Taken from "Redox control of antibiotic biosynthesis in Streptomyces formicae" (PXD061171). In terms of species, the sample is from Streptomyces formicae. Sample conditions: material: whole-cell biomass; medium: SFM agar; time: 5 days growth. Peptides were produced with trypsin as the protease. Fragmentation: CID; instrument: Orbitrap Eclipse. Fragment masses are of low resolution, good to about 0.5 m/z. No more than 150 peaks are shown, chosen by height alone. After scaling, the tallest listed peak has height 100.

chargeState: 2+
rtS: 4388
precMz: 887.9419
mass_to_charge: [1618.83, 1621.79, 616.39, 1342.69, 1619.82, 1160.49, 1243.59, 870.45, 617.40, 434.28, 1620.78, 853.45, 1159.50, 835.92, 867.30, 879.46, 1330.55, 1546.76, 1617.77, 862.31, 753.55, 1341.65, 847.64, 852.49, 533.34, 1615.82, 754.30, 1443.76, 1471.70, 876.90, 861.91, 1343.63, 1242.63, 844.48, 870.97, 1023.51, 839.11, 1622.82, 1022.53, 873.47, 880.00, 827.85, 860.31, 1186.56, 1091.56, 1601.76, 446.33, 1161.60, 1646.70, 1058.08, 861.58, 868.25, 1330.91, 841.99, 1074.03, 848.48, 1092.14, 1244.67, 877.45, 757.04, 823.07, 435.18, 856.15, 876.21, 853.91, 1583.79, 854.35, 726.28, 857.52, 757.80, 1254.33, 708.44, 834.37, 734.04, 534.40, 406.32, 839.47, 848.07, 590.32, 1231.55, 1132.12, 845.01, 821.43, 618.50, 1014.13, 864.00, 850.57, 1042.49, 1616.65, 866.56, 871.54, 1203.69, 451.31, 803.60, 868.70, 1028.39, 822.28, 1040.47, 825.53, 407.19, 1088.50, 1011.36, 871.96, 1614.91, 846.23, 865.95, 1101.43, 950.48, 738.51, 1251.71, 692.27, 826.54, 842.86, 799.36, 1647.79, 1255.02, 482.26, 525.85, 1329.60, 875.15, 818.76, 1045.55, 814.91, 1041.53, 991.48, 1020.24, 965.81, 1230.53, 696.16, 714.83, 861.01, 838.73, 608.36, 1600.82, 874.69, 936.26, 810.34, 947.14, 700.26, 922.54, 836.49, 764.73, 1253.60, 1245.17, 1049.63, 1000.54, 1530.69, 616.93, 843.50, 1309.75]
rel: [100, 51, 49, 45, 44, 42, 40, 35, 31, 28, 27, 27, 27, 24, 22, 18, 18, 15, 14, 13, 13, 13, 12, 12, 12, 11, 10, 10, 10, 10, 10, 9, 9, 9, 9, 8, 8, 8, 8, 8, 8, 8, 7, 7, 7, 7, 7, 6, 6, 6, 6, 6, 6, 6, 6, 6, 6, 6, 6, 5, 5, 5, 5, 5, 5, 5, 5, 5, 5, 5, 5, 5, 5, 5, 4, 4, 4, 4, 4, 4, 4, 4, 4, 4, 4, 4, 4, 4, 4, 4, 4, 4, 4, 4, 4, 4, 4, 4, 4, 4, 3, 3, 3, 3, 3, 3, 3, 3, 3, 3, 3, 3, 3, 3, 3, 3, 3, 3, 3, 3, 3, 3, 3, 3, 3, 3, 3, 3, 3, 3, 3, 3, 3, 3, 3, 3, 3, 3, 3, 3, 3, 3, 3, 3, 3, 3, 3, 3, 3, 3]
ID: [TMTpro]-EVGYMC[Carbamidomethyl]DAVLSAR (probable)
Chemical formula: C69[13C]7H124N18[15N]2O24S2 | Calculated mass: 1773.8714 Da | Bond coverage: 8 of 12 | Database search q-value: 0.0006 | Protein match: TIR domain-containing protein (KY5_1256, A0A291Q477) | Residues: 15-27 | Protein's organism: Streptomyces formicae | Residues the ladder does not order: M5-D7, L10-A12
Identified fragments: 446.33 -> y4; 616.39 -> y6; 1022.53 -> y9; 1242.63 -> y11; 1341.65 -> y12; 434.28 -> b1; 533.34 -> b2; 590.32 -> b3; 753.55 -> b4; 1159.50 -> b7; 1230.53 -> b8; 1329.60 -> b9; 1600.82 -> b12; 873.47 -> y8-H2O; 406.32 -> a1; 435.18 -> b1 isotope; 534.40 -> b2 isotope